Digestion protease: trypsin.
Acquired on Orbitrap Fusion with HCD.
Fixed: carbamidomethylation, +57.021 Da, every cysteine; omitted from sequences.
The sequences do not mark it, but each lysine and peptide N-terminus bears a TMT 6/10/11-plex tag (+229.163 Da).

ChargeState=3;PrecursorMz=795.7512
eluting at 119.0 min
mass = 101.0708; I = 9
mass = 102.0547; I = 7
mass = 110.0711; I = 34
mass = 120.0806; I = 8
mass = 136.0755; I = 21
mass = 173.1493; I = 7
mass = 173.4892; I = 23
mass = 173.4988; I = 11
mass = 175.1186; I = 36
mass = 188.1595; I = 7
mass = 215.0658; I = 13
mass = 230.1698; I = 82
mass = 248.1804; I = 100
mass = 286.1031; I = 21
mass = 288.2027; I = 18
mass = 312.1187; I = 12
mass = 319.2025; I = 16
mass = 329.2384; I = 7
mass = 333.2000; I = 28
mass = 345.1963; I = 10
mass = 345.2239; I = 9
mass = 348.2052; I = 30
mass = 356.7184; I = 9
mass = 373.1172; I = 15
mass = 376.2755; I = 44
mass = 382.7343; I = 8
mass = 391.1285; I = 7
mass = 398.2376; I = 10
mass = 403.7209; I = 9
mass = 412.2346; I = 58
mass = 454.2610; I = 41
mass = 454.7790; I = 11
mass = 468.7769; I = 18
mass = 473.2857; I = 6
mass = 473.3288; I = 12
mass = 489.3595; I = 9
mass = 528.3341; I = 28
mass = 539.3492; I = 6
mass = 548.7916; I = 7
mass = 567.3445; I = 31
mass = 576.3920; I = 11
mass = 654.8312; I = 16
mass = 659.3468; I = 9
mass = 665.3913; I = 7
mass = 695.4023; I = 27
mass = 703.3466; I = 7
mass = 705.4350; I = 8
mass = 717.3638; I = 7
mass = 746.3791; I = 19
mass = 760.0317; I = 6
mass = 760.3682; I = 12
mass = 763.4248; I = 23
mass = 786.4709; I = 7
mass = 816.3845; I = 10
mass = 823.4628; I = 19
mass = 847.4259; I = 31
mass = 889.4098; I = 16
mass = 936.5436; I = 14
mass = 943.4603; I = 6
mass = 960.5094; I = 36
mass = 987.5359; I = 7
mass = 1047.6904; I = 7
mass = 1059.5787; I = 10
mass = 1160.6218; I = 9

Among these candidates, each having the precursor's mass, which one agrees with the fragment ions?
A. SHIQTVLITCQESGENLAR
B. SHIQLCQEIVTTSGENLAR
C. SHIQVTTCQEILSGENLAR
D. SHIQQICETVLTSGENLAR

Result: D, SHIQQICETVLTSGENLAR. Looking at matched b and y ions, we get 8 for A, 11 for B, 8 for C and 17 for D.

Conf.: 99%
Explained peaks: Imm-Q (101.0708) | Imm-E (102.0547) | Imm-H (110.0711) | y1 (175.1186) | tag ion (230.1698) | b4++ (348.2052) | internal-CET-H2O (373.1172) | internal-CET (391.1285) | b5-NH3++ (403.7209) | b5++ (412.2346) | b2 (454.2610) | b6++ (468.7769) | y4 (473.2857) | a3 (539.3492) | b7++ (548.7916) | b3 (567.3445) | b9-H2O++ (654.8312) | y6 (659.3468) | b4 (695.4023) | y7 (746.3791) | b5 (823.4628) | y8 (847.4259) | b6 (936.5436) | y9 (960.5094) | y10 (1059.5787) | y11 (1160.6218)